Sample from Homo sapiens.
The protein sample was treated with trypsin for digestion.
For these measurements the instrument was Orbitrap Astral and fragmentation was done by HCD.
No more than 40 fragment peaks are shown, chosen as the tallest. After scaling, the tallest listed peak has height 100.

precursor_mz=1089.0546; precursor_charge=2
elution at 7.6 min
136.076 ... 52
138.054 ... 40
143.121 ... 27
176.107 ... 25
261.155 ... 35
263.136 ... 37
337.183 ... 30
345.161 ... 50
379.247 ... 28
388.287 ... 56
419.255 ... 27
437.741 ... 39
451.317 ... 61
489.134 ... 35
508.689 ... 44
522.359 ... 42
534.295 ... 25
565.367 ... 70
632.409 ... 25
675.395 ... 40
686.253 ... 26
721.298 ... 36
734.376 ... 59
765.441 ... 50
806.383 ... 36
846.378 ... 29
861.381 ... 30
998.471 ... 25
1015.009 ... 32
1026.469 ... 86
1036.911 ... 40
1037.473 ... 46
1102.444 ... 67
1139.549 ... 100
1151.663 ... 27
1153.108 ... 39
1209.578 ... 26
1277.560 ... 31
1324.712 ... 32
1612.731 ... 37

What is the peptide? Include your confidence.
(tmtpro)-NDEAEYIC(cam)IAENK(tmtpro)
Posterior probability: 0.99

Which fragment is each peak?
451.32: y1
565.37: y2
765.44: y4
1151.66: y7
419.26: b1
534.30: b2
734.38: b4
1026.47: b6
1139.55: b7
1612.73: b11
846.38: b5-NH3
998.47: a6
345.16: int C(cam)IA
136.08: immonium Y

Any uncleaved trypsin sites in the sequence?
No site was missed.

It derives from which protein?
Neural cell adhesion molecule 1 (NCAM1, P13591), residues 280 to 292.

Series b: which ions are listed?
b1, b2, b4, b6, b7 and b11.